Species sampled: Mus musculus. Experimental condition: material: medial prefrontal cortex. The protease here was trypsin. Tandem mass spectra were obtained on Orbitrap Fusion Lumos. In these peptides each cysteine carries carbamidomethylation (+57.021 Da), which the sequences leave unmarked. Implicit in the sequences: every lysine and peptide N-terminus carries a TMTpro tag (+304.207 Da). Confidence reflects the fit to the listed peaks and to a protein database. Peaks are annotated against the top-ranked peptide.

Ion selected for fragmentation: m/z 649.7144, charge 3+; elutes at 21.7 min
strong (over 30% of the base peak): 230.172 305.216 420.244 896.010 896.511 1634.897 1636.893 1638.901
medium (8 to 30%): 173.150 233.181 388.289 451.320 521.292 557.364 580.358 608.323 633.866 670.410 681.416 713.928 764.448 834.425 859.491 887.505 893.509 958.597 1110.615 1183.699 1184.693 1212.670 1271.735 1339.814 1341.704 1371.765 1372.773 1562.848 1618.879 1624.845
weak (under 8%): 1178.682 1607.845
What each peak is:
305.216: cleaved tag
420.244: b1
451.320: y1
521.292: b2
557.364: y4++
608.323: b3
633.866: b6++
670.410: y6++
681.416: y3
713.928: y7++
764.448: y8++
834.425: b5
1339.814: y6
Best match: DTSPEKTEK
Probability: 99%
PTMs: only the fixed ones
Formula: C66[13C]21H146N14[15N]6O28
Calculated mass: 1946.1142 Da
Mass error: +3.7 ppm
Bonds covered: 6 of 8
Protein match: Microtubule-associated protein 2 (Map2, P20357)
Residues: 1011-1019
Organism: Mus musculus
Measured neutral mass: 1946.121 Da